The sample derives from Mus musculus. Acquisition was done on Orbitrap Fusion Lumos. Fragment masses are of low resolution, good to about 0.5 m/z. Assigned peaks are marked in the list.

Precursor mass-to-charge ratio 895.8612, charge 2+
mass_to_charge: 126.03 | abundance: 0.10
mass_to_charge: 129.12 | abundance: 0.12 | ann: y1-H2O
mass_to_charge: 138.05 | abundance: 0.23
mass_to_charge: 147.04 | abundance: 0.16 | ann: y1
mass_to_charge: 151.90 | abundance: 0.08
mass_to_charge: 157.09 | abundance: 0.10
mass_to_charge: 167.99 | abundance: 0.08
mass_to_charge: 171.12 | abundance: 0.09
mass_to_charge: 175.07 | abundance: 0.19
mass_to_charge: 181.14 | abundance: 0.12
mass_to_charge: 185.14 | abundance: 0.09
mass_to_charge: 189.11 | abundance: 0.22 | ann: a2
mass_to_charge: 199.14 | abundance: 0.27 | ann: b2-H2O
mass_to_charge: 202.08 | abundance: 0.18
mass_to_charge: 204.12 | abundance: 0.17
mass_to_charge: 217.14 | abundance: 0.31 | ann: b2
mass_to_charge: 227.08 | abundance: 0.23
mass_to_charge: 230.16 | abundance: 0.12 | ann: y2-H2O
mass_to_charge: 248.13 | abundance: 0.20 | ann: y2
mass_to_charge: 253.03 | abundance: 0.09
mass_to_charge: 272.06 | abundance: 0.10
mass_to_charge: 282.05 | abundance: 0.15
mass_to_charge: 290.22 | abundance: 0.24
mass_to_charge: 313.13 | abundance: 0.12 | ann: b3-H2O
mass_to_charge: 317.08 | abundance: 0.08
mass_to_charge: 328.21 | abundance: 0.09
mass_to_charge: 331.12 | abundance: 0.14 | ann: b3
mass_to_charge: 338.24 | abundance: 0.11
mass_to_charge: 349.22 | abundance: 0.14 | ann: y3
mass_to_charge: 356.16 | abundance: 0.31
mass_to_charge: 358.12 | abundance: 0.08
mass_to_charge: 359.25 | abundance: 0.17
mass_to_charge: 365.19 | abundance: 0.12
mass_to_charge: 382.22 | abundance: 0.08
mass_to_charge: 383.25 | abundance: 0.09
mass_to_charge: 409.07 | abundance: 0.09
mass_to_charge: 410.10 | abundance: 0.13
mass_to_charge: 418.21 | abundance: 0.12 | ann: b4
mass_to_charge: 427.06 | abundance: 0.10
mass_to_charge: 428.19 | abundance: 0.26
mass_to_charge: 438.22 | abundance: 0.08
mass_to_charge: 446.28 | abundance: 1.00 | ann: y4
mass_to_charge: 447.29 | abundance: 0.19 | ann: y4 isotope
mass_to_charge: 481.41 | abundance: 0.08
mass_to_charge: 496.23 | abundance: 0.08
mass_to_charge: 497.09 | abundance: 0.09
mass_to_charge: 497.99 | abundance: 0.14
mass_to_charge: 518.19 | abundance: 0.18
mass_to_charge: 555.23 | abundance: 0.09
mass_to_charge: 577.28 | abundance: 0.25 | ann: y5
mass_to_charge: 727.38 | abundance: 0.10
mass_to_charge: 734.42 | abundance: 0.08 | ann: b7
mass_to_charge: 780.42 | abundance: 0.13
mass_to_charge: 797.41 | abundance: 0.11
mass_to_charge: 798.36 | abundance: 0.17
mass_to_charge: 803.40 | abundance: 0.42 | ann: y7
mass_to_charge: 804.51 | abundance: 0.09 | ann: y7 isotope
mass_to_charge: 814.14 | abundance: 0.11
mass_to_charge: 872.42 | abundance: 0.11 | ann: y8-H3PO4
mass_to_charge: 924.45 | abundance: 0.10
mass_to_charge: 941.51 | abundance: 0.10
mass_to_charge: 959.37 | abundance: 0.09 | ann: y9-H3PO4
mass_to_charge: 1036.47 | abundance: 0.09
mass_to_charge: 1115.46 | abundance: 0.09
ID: SENSSTQSS[Phospho]PEMPTTK - 85% / SENSSTQS[Phospho]SPEMPTTK - 10%
The site of the modification is ambiguous.
PTMs: phosphorylation on S9 | Chemical formula: C67H112N19O34PS | Mass error: +0.1 ppm | Intensity explained: 42% | Protein: Rap1 GTPase-activating protein 1 (Rap1gap, A2ALS5) | Position in protein: 534-549 | Neutral mass: 1789.708 Da | Order not fixed by the main ion series: S1-E2, S5-Q7, S8-S9, P10-E11